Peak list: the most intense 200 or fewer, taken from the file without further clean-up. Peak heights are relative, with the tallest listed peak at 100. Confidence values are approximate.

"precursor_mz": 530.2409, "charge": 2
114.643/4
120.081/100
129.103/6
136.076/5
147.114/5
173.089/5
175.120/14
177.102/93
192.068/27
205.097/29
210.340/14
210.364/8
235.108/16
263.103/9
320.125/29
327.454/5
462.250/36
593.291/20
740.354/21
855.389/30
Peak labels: 120.081 F immonium; 175.120 y1; 177.102 a2; 205.097 b2; 235.108 int. FD-CO; 263.103 int. FD; 320.125 b3; 462.250 y4; 593.291 y5; 740.354 y6; 855.389 y7
Likeliest peptide: GFDFMGMVR (0.99)
Modified residues: none | Formula: C47H70N12O12S2 | Theoretical neutral mass: 1058.4678 Da | Mass error: -0.5 ppm | Bond coverage: 5 of 8 | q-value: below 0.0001 | Precursor neutral mass: 1058.467 Da

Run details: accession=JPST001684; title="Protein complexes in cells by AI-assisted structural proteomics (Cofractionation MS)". Biological source: Bacillus subtilis subsp. subtilis str. 168. The proteins had been digested by trypsin. Instrument | Q Exactive.